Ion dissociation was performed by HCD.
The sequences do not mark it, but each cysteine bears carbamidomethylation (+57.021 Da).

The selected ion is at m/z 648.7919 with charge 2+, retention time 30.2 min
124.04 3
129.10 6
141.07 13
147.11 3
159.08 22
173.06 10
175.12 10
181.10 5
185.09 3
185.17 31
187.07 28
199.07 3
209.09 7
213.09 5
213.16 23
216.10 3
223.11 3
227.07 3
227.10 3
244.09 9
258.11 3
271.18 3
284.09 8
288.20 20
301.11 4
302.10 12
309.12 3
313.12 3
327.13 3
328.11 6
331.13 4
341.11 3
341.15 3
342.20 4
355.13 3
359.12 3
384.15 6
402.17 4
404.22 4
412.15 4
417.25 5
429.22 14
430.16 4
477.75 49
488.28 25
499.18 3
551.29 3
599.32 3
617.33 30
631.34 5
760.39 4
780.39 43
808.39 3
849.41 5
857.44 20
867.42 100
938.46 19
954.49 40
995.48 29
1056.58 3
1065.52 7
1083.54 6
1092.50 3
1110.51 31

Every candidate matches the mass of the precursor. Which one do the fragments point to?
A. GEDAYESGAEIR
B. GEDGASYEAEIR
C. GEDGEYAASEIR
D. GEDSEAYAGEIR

Choose B, GEDGASYEAEIR. Per candidate, the matched b and y ions number 8 for A, 14 for B, 9 for C and 7 for D.

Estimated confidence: near certain, 99%
Fragment matches:
159.08,a2
173.06,int(DG)
175.12,y1
187.07,b2
216.10,int(GAS)
244.09,int(DGA)
271.18,y2-NH3
284.09,b3-H2O
288.20,y2
302.10,b3
331.13,a4
341.11,b4-H2O
359.12,b4
412.15,b5-H2O
417.25,y3
430.16,b5
488.28,y4
499.18,b6-H2O
599.32,y5-H2O
617.33,y5
780.39,y6
849.41,y7-H2O
867.42,y7
938.46,y8
995.48,y9
1092.50,y10-H2O
1110.51,y10